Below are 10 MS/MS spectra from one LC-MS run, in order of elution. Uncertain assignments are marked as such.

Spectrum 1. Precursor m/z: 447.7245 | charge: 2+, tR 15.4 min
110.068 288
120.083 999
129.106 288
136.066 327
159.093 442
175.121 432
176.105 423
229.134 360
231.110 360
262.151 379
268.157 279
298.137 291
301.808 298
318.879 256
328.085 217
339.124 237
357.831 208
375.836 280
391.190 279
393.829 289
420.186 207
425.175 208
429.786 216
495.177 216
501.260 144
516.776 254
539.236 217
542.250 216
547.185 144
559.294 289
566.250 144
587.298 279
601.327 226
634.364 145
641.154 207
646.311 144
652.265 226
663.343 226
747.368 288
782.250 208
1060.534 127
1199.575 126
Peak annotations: 175.12 = y1, 262.15 = y2, 391.19 = y3, 559.29 = y5, 646.31 = y6, 747.37 = y7, 542.25 = y5-NH3, 231.11 = b2-H2O, 120.08 = Imm-F
Top hit: FTSPAESR [80%]; alternatively anything else [20%]

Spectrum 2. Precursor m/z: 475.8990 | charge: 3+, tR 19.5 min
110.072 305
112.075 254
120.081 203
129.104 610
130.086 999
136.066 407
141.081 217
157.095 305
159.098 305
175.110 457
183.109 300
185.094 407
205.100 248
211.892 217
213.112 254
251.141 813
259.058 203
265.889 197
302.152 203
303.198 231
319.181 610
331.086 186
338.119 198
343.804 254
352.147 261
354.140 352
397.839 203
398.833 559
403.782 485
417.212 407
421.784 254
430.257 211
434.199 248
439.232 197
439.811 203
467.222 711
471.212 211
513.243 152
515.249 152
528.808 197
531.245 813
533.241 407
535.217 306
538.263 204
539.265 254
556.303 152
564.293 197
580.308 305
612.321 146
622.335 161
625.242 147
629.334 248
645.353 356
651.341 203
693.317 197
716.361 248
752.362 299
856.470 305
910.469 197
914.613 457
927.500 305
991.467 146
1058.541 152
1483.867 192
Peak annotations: no assignments
Top hit: no reliable match

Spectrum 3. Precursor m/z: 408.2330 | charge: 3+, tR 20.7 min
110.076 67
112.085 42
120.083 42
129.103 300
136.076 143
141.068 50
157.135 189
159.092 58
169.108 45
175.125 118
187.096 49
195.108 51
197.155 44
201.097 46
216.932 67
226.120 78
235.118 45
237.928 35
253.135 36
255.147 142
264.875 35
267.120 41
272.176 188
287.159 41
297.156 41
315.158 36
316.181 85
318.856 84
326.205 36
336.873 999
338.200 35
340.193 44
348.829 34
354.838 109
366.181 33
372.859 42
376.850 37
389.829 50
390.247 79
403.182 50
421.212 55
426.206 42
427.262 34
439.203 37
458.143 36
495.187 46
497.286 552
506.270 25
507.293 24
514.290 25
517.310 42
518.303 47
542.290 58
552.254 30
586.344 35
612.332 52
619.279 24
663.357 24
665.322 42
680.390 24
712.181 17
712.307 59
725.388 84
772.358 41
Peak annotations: no assignments
Top hit: unidentified

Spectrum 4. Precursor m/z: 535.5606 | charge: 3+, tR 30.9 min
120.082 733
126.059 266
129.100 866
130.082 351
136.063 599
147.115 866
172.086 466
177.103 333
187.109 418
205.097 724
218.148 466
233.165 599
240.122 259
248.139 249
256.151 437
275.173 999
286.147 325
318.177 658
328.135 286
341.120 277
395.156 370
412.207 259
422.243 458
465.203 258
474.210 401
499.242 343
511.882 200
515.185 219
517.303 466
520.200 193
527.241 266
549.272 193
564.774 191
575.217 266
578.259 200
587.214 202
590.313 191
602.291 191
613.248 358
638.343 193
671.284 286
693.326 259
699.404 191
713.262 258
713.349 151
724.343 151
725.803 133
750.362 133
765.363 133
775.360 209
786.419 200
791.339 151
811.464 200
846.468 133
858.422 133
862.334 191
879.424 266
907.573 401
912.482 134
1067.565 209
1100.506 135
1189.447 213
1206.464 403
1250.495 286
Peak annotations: no assignments
Top hit: no reliable match

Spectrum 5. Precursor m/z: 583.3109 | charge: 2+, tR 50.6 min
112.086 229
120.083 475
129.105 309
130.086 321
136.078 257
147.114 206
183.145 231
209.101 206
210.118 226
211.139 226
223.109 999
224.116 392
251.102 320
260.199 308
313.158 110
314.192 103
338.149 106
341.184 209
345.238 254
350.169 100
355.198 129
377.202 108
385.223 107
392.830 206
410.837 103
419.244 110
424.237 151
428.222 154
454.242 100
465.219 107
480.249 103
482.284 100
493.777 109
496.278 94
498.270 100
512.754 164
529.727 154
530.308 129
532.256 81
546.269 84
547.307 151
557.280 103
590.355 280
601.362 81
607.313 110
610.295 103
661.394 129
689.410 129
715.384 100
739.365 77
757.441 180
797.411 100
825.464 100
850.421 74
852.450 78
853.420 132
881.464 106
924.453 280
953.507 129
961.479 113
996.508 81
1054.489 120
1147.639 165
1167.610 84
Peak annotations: 147.11 = y1, 260.20 = y2, 547.31 = y5, 757.44 = y7, 251.10 = b2, 130.09 = y1-NH3, 223.11 = a2, 136.08 = Imm-Y
Top hit: SYGTPLESALK [75%]; alternatively anything else [25%]

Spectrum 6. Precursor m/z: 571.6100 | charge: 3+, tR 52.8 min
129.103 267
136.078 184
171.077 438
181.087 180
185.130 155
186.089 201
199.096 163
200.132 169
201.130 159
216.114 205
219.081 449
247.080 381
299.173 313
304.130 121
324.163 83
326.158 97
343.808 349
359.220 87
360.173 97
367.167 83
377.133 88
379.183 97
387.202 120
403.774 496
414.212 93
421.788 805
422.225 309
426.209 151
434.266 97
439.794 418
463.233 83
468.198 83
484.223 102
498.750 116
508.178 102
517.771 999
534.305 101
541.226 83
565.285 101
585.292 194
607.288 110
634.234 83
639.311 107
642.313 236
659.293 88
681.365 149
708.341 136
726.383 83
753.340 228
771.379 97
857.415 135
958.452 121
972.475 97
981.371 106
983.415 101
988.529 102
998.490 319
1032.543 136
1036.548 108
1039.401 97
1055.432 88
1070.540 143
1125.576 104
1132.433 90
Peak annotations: 422.23 = y4, 585.29 = y5, 642.31 = y6, 958.45 = y9, 129.10 = y1-H2O, 753.34 = y7-NH3, 219.08 = a2, 136.08 = Imm-Y
Top hit: DMIANLPTSQGYSTSK [90%]
PTMs: none | Taxon: Corynebacterium glutamicum

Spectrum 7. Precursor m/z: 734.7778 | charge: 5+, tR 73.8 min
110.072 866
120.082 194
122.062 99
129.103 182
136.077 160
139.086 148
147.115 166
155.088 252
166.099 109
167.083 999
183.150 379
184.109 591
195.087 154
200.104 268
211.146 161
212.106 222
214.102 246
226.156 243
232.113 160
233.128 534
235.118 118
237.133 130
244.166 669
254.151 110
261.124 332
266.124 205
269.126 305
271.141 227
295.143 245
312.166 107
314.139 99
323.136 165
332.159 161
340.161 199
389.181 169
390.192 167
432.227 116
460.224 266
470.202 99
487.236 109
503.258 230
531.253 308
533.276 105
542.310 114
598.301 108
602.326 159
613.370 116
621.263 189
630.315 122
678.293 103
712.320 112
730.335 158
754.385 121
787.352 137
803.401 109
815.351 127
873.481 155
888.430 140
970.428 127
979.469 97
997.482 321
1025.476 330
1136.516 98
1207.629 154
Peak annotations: 147.12 = y1, 244.17 = y2, 613.37 = y7, 873.48 = y9, 542.31 = y11++, 129.10 = y1-H2O, 226.16 = y2-H2O, 970.43 = b9-H2O, 232.11 = a2, 110.07 = Imm-H, 120.08 = Imm-F, 136.08 = Imm-Y
Top hit: QMPNGAFIEVHQPLGPVDDHGHPIPLPYAGAAVPK [60%]; alternatively anything else [40%]

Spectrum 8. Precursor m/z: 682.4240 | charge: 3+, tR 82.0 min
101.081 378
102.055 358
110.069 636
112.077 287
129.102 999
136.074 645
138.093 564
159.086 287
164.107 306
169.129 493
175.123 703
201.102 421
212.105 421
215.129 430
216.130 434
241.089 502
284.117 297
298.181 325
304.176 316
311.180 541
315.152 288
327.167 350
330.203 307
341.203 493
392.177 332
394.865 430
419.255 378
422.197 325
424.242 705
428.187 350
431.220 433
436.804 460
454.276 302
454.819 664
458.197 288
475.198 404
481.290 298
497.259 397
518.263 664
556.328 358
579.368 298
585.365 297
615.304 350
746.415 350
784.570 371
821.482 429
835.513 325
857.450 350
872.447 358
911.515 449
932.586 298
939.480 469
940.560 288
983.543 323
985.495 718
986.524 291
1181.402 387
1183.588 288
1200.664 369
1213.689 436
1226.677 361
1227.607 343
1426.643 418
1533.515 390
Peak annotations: no assignments
Top hit: no peptide assigned

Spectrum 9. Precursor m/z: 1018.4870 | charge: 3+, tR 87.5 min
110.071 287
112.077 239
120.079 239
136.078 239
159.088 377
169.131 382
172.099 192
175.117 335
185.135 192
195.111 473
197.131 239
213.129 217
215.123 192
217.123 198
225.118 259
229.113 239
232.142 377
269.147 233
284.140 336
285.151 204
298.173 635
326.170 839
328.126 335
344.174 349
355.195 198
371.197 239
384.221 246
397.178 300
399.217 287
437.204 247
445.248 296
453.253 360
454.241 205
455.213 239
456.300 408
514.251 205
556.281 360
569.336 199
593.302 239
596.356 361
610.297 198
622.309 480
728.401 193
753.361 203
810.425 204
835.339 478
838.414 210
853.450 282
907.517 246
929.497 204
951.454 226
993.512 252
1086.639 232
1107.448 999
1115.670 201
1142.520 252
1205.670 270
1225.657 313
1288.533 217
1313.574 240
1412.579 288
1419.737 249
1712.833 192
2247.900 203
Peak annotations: no assignments
Top hit: unknown

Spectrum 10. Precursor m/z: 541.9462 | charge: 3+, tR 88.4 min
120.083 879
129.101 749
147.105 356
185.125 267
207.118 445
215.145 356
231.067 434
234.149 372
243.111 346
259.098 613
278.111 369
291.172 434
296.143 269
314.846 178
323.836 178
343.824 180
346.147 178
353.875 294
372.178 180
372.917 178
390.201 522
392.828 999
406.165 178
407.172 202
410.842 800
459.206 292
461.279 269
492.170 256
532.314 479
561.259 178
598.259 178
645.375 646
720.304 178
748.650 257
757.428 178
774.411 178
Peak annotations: 234.15 = y2, 291.17 = y3, 461.28 = y5, 532.31 = y6, 129.10 = y1-H2O, 120.08 = Imm-F
Top hit: LSFEEMLELAAVGSK [60%]; alternatively anything else [40%]

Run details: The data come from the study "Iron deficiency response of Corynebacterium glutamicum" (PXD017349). Source species: Corynebacterium glutamicum ATCC 13032. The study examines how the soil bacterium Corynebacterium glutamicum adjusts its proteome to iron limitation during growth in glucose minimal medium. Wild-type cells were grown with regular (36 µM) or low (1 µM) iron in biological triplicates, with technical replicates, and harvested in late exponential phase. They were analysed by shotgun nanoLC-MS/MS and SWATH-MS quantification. The sample: strain: ATCC 13032; genotype: wild type; material: cells; medium: glucose minimal medium; time: late exponential phase; treatment: regular iron; dose: 36 µM iron. The protein sample was treated with trypsin for digestion. MS used: TripleTOF 6600.